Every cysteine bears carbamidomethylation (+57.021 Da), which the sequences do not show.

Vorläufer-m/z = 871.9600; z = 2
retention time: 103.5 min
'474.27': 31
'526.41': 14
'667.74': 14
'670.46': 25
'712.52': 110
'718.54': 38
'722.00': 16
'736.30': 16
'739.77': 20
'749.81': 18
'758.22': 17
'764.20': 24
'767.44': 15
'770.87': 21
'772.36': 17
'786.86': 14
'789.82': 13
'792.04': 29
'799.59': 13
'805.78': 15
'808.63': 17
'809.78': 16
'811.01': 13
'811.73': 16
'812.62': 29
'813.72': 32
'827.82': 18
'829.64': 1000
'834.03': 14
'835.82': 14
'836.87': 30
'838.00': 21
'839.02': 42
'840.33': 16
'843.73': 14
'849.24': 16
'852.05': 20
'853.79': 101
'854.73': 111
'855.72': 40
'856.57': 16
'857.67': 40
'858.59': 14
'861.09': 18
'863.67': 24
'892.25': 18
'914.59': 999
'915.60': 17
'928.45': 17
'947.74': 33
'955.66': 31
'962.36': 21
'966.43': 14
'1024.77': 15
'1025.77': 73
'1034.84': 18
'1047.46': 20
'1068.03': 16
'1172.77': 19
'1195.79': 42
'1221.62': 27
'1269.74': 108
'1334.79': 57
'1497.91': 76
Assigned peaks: 829.64 [y7]; 1025.77 [y9 +PV]; 1269.74 [y11 +PF]; 474.27 [b3 +YFY]; 718.54 [b5 +PF]; 914.59 [b7 +PV]; 1221.62 [b10 +PPL]; 1334.79 [b11 +L]; 1497.91 [b12 +Y]; 812.62 [y7-17]; 915.60 [b7 M+1]
Candidate: YFYPFPVPPLLYQV, 0.99
Monoisotopic mass: 1741.9120 Da
Precursor error: -3.7 ppm
Matched intensity: 65%
Cleavages seen: 6 of 13
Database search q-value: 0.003
Protein: Double-stranded RNA-binding protein Staufen homolog 1 (STAU1, O95793)
Position in protein: 116-129
Species: Homo sapiens
Residues the ladder does not order: Y1-Y3, P4-F5, P6-V7, P8-L10, Q13-V14

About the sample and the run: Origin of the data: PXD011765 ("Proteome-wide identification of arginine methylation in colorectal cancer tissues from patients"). Material from Homo sapiens was analysed. The protease used was trypsin. Fragmentation: CID; instrument: LTQ Orbitrap Velos. Fragment tolerance: 0.5 m/z.